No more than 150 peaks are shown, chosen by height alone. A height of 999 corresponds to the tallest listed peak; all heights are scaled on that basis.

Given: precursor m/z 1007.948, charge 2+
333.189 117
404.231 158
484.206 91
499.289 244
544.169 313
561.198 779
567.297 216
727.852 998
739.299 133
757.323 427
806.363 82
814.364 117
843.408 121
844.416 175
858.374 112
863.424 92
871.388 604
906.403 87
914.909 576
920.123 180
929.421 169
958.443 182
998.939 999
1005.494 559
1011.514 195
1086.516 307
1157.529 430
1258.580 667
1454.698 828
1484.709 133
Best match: WSN[Deamidated]GDPVTAQDFEYAWK, 0.90
Backbone bonds with an ion: 11 of 16; Order not fixed by the main ion series: N3-D5, P6-V7, F12-E13, W16-K17
Marked peaks:
333.189  y2
404.231  y3
567.297  y4
843.408  y6
958.443  y7
1157.529  y9
1258.580  y10
1454.698  y12
727.852  y12^2+
871.388  y15^2+
914.909  y16^2+
561.198  b5
757.323  b7
858.374  b8
929.421  b9
906.403  y16-17^2+
544.169  b5-17
739.299  b7-18
998.939  precursor-18^2+

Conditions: Enzyme: trypsin.